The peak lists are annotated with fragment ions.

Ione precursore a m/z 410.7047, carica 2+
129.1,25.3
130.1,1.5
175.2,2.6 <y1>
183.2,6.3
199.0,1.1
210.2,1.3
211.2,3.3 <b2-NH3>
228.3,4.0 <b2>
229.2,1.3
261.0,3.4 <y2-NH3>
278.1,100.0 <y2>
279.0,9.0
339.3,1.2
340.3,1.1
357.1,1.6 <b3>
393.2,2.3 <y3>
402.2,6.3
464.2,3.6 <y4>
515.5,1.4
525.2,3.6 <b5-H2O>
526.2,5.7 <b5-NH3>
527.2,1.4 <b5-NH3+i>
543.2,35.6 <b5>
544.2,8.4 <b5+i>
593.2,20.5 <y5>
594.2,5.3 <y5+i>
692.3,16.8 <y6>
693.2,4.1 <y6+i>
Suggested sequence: KVEADCR 99%
Elemental formula: C32H57N11O12S; Mass error: +4.8 ppm; Explained intensity: 80%; Backbone bonds with an ion: 6 of 6; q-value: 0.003; Protein: Large ribosomal subunit protein uL2 (rplB, P60424); Position in protein: 183-189; Taxon: Escherichia coli; Precursor neutral mass: 819.395 Da; Residues whose order the peaks leave open: none

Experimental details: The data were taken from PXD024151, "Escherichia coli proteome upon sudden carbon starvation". Sample from Escherichia coli. The study compares the proteome of Escherichia coli in exponential growth in LB with cells that were suddenly shifted to carbon-free M9 salts for 4 hours. Each condition has two biological replicates, analysed label-free. Sample conditions: material: cells. Digest: trypsin. Acquired on LTQ Orbitrap Elite with CID. MS2 resolution: low (0.5 m/z tolerance).